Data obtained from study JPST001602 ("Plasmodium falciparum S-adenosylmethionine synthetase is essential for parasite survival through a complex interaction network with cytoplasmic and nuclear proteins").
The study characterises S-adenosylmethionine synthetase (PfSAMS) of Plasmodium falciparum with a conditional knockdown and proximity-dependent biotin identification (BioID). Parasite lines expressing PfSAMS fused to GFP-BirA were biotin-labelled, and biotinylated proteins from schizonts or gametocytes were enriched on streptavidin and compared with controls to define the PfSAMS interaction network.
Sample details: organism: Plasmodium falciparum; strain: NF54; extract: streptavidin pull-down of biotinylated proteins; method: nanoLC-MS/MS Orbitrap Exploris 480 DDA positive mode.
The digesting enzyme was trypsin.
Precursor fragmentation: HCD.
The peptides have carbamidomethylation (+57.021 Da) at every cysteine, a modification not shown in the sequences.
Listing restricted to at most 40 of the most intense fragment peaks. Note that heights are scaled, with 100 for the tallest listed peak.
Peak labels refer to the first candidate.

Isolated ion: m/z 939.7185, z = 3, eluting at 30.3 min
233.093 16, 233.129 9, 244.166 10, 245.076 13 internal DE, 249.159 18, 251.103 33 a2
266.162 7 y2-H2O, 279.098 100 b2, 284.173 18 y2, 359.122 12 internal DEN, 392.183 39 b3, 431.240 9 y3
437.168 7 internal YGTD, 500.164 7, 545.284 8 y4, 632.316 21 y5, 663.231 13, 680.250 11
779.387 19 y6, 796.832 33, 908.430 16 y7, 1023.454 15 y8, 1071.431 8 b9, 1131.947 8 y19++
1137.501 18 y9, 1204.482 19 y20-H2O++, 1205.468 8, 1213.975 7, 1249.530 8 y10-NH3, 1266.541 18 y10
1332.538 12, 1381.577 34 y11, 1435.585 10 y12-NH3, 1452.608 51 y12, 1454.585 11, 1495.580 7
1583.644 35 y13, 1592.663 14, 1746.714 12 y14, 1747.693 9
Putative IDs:
1. YDLYGTDENYMADENDEFSNFHK (prob. 0.99)
PTMs: none
Chemical formula: C123H165N29O46S
Intensity explained: 75%
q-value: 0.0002
Order not shown by the fragments: Y1-D2, G5-N9, H22-K23